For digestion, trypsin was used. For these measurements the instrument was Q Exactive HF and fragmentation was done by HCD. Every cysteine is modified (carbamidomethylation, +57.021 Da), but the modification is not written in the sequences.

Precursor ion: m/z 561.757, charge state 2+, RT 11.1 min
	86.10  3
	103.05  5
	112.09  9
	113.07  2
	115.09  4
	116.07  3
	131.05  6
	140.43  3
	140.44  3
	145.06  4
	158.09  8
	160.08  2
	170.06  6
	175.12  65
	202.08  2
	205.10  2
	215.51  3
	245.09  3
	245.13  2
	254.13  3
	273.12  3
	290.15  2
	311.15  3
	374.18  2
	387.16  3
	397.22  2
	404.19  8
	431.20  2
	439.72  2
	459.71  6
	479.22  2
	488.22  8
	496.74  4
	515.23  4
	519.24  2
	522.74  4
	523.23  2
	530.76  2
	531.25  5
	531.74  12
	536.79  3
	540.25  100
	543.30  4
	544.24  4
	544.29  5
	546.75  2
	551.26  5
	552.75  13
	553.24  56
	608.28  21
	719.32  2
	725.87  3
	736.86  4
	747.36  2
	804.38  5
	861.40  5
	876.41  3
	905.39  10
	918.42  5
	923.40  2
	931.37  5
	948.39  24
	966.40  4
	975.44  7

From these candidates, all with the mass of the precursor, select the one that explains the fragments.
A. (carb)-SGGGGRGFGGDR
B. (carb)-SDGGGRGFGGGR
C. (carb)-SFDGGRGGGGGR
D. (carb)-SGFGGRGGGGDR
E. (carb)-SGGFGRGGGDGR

A. A count of matched b and y ions gives 12 for A, 4 for B, 4 for C, 7 for D and 8 for E.

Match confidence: fairly confident
Fragment matches: 103.05 -> a1, 112.09 -> imm. R-NH3, 131.05 -> b1, 158.09 -> y1-NH3, 170.06 -> b2-H2O, 175.12 -> y1, 245.09 -> b3, 273.12 -> y2-NH3, 290.15 -> y2, 374.18 -> y7-NH3++, 387.16 -> y4-NH3, 404.19 -> y4, 431.20 -> y9-NH3++, 439.72 -> y9++, 459.71 -> y10-NH3++, 488.22 -> y11-NH3++, 496.74 -> y11++, 515.23 -> b6, 551.26 -> y5, 552.75 -> precursor-H2O++, 553.24 -> precursor-NH3++, 608.28 -> y6, 719.32 -> b8, 747.36 -> y7-NH3, 804.38 -> y8-NH3, 861.40 -> y9-NH3, 918.42 -> y10-NH3, 931.37 -> b11-NH3, 948.39 -> b11, 975.44 -> y11-NH3